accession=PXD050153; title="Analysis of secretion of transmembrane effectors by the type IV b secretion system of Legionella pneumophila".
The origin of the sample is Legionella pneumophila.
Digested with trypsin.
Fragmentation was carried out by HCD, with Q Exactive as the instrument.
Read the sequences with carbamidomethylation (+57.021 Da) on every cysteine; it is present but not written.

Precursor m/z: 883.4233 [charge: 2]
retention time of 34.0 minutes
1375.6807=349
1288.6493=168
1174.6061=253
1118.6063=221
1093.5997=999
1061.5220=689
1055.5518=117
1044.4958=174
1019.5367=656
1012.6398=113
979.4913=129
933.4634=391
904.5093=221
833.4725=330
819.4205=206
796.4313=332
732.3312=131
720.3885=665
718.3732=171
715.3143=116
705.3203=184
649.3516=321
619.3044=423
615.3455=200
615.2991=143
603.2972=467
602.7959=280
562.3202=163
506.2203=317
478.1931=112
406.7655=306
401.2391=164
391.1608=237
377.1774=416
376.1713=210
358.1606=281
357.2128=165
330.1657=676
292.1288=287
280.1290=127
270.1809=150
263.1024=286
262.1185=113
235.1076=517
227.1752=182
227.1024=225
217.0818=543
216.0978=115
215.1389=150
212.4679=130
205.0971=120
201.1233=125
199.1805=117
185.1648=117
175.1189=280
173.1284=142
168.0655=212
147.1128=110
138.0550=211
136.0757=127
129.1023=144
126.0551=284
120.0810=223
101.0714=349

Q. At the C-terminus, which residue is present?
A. Arginine, R.

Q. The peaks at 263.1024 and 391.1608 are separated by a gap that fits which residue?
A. It works out to 128.0584, which fits glutamine (Q) (residue mass 128.0586).

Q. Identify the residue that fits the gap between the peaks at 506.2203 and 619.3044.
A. The difference is 113.0841, which corresponds to leucine or isoleucine (L/I), residue mass 113.0841.

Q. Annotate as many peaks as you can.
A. 101.0714 [imm. Q] | 120.0810 [imm. F] | 175.1189 [y1] | 235.1076 [a2] | 263.1024 [b2] | 330.1657 [int LES] | 377.1774 [y3] | 391.1608 [b3] | 478.1931 [b4] | 506.2203 [y4] | 619.3044 [y5] | 705.3203 [b6] | 718.3732 [y6] | 819.4205 [y7] | 933.4634 [y8] | 1044.4958 [y9-17] | 1061.5220 [y9] | 1174.6061 [y10] | 1288.6493 [y11] | 1375.6807 [y12]

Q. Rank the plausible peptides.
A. DFQSNIQNTVLESDR (prob. 0.99)

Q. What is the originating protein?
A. adenosine deaminase (JBK99_07790, A0AAN5Q3M2), residues 196 to 210 (other genes whose proteins hold it: 2).

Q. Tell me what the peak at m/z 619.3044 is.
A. m/z 619.3044 is y5: the last 5 residues (LESDR), charge 1+.